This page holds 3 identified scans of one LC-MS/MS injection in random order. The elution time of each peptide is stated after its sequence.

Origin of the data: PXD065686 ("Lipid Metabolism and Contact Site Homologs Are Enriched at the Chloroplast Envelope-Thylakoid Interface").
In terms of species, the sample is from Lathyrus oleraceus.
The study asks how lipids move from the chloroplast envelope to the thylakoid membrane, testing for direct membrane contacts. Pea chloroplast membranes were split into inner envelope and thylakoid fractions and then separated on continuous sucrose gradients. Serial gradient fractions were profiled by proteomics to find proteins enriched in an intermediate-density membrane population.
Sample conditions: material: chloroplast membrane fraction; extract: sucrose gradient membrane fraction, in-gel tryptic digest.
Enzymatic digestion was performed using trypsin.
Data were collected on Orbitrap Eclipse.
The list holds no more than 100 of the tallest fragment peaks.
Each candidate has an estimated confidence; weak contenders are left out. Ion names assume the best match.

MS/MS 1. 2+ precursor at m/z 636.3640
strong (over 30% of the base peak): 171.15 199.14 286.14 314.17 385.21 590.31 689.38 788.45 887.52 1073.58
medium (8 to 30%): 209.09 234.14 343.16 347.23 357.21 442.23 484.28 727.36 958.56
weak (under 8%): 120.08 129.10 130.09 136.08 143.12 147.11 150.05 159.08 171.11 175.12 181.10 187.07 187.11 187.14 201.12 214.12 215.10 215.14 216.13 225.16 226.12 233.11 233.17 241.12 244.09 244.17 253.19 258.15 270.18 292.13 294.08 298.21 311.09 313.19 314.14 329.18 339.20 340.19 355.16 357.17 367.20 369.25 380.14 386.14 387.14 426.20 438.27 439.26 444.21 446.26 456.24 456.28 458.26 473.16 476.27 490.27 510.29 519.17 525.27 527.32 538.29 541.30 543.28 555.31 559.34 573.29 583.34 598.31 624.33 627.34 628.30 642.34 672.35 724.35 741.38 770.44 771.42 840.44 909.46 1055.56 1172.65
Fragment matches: y1 = 147.11, y2 = 234.14, y3 = 347.23, y4 = 476.27, y5 = 590.31, y6 = 689.38, y7 = 788.45, y8 = 887.52, y9 = 958.56, y10 = 1073.58, y11 = 1172.65, b2 = 199.14, b3 = 314.17, b4 = 385.21, b5 = 484.28, b6 = 583.34, y1-H2O = 129.10, y1-NH3 = 130.09, y2-H2O = 216.13, y4-H2O = 458.26, y5-NH3 = 573.29, y6-NH3 = 672.35, y7-H2O = 770.44, y7-NH3 = 771.42, y10-H2O = 1055.56, b4-H2O = 367.20, a2 = 171.15, a4 = 357.21, a5 = 456.28, int(AV-CO) = 143.12, int(DA-CO) = 159.08, int(AV) = 171.11, int(DA) = 187.07, int(VD-CO) = 187.11, int(LS) = 201.12, int(VN) = 214.12, int(VD) = 215.10, int(NE) = 244.09, int(AVV) = 270.18, int(VDA) = 286.14, int(VVV) = 298.21, int(VVN) = 313.19, int(VNE) = 343.16, int(NEL) = 357.17, int(AVVV) = 369.25, int(VVNE) = 442.23, int(NELS) = 444.21, int(VNEL) = 456.24
Proposed peptide: VVDAVVVNELSK
Assignment confidence: near certain
Elution time: 60.8 minutes

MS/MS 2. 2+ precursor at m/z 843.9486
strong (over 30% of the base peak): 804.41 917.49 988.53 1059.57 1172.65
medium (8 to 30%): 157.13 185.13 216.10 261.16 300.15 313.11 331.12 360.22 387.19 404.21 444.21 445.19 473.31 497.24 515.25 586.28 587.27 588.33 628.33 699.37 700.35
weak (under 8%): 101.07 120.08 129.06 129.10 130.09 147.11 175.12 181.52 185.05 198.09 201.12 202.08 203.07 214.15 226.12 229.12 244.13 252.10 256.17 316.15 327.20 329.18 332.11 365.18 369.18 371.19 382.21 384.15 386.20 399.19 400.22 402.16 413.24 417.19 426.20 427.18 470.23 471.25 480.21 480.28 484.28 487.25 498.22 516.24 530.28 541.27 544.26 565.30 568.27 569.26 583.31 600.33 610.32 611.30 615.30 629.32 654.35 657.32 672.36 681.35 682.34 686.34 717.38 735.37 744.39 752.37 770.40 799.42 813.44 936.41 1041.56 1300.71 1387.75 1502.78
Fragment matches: y1 = 147.11, y2 = 261.16, y3 = 360.22, y4 = 473.31, y5 = 588.33, y6 = 717.38, y7 = 804.41, y8 = 917.49, y9 = 988.53, y10 = 1059.57, y11 = 1172.65, y12 = 1300.71, y13 = 1387.75, y14 = 1502.78, b2 = 185.13, b3 = 300.15, b4 = 387.19, b5 = 515.25, b6 = 628.33, b7 = 699.37, b8 = 770.40, y1-H2O = 129.10, y1-NH3 = 130.09, y2-NH3 = 244.13, y6-NH3 = 700.35, y10-H2O = 1041.56, y15-H2O++ = 799.42, b4-H2O = 369.18, b5-H2O = 497.24, b5-NH3 = 498.22, b6-H2O = 610.32, b6-NH3 = 611.30, b7-H2O = 681.35, b7-NH3 = 682.34, a2 = 157.13, a5 = 487.25, a6 = 600.33, int(DS-H2O) = 185.05, int(SQ-H2O) = 198.09, int(LS) = 201.12, int(DS) = 203.07, int(SQ) = 216.10, int(LD) = 229.12, int(IAA) = 256.17, int(DSQ-H2O) = 313.11, int(LDS) = 316.15, int(IVN) = 327.20, int(SQI) = 329.18, int(DSQ) = 331.12, int(SQ(deam)D) = 332.11, int(SQIA) = 400.22, int(LDSQ) = 444.21, int(LSQ(deam)D) = 445.19, Imm-Q = 101.07
Proposed peptide: ALDSQIAALSQ(deam)DIVNK
Assignment confidence: near certain
Elution time: 88.4 minutes

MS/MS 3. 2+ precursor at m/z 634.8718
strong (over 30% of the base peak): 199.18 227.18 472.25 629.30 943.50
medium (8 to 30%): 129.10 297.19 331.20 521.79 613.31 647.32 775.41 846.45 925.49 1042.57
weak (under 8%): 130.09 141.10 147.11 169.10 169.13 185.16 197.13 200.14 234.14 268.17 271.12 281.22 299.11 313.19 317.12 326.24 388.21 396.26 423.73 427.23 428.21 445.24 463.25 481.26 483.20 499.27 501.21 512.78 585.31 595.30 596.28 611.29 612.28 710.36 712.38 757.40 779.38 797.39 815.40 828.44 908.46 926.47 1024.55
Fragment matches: y1 = 147.11, y2 = 234.14, y3 = 331.20, y4 = 445.24, y5 = 647.32, y6 = 775.41, y6++ = 388.21, y7 = 846.45, y7++ = 423.73, y8 = 943.50, y8++ = 472.25, y9 = 1042.57, y9++ = 521.79, b2 = 227.18, b3 = 326.24, y1-H2O = 129.10, y1-NH3 = 130.09, y3-H2O = 313.19, y4-H2O = 427.23, y5-H2O = 629.30, y6-H2O = 757.40, y7-H2O = 828.44, y8-H2O = 925.49, y8-NH3 = 926.47, y8-H2O++ = 463.25, y9-H2O = 1024.55, y9-H2O++ = 512.78, a2 = 199.18, int(PA-CO) = 141.10, int(PA) = 169.10, int(VP-CO) = 169.13, int(VP) = 197.13, int(AK) = 200.14, int(VPA) = 268.17, int(PAK) = 297.19, int(W(ox)N) = 317.12, int(VPAK) = 396.26, int(PAKW(ox)) = 499.27, int(W(ox)NPS) = 501.21, int(PAKW(ox)N) = 613.31, int(PAKW(ox)NP) = 710.36
Proposed peptide: LLVPAKW(ox)NPSK
Assignment confidence: very likely
Elution time: 30.6 minutes